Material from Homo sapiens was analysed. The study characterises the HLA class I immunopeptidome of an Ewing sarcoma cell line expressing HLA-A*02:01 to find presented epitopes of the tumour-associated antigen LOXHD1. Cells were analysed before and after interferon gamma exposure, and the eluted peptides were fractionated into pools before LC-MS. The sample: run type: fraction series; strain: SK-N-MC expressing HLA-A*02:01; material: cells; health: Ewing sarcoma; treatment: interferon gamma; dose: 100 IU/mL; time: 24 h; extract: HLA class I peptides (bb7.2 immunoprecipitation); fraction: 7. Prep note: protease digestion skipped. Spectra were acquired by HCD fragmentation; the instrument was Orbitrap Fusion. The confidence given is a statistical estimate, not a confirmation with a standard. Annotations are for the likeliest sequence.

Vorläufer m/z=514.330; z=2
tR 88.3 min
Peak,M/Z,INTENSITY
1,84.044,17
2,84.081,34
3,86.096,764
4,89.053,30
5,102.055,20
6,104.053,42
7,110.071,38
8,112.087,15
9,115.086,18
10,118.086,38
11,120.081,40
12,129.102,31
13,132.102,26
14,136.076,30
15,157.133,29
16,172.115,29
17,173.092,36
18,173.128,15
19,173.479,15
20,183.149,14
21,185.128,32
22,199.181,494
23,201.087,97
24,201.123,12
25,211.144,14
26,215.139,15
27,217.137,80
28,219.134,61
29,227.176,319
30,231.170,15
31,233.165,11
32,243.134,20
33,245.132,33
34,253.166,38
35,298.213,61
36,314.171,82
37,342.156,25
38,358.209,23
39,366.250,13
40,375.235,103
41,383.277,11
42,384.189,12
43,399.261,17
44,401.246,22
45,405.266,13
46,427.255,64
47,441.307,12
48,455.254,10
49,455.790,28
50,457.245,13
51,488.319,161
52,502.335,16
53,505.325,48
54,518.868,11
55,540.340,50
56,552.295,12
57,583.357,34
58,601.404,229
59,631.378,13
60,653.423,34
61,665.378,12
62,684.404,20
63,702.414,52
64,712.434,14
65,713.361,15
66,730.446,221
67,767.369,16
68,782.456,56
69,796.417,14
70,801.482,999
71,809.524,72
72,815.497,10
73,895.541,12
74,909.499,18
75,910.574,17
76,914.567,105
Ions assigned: y1 +V 118.086 | y2 +T 219.134 | y3 +R 375.235 | y4 +L 488.319 | y5 +L 601.404 | y6 +E 730.446 | y7 +A 801.482 | y7^2+ 401.246 | y8 +L 914.567 | b2 +LL 227.176 | b3 +A 298.213 | b4 +E 427.255 | b5 +L 540.340 | b6 +L 653.423 | b7 +R 809.524 | b7^2+ 405.266 | b8 +T 910.574 | b8^2+ 455.790 | y2-18 201.123 | y3-17 358.209 | y6-18 712.434 | a2 199.181 | a4 399.261 | parent-18^2+ 505.325 | LA-28 internal 157.133 | AE-28 internal 173.092 | LA internal 185.128 | AE internal 201.087 | EL-28 internal 215.139 | EL internal 243.134 | LAE internal 314.171 | LLR internal 383.277 | imm. E-18 84.044 | imm. L/I 86.096 | imm. E 102.055 | imm. R-17 112.087
Potential peptides:
#1 LLAELLRTV: 98%
Molecular formula: C47H86N12O13 | Calculated mass: 1026.6437 Da | Cleavages seen: 8 of 8 | Protein match: Probable E3 ubiquitin-protein ligase HECTD4 (HECTD4, Q9Y4D8) | Protein positions: 2755-2763 | Organism: Homo sapiens | Residues whose order the peaks leave open: none
Probable second peptide in the scan: MLFGHPLLV, 2+, precursor 513.79. Ions: y2 231.170 | b2 245.132 | y4 441.307 | y7 782.456 | b7 796.417 | y8 895.541 | b8 909.499